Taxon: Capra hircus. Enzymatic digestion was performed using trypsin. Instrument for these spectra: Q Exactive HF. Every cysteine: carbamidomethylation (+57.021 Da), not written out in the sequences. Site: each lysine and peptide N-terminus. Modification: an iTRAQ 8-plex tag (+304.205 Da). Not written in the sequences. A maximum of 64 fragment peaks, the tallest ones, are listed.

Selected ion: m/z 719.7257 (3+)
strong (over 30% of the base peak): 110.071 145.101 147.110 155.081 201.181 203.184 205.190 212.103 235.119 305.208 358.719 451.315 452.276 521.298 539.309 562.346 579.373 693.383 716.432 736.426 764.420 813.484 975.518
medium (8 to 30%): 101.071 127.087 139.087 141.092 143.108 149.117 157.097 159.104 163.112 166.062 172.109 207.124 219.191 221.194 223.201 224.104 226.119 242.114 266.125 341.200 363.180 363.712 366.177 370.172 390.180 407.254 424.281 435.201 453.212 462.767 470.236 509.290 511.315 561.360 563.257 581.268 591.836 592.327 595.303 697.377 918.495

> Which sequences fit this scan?
FSPGAPGGPGSQPHQK (very high)

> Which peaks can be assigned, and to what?
764.420: b5
452.276: b1
813.484: y4
539.309: b2
451.315: y1
235.119: PH internal
155.081: PG internal
579.373: y2
358.719: y3(2+)
736.426: a5
693.383: b4
110.071: imm(H)
562.346: y2-NH3
521.298: b2-H2O
212.103: PGG internal
716.432: y3
975.518: b8
424.281: a1
242.114: SPG internal
207.124: PH-CO internal
366.177: PGGPG internal
697.377: y11(2+)
101.071: imm(Q)
226.119: QP internal
561.360: y2-H2O
511.315: a2
224.104: SPG-H2O internal
370.172: PGSQ internal
127.087: PG-CO internal
918.495: b7
266.125: HQ internal
462.767: y5-NH3(2+)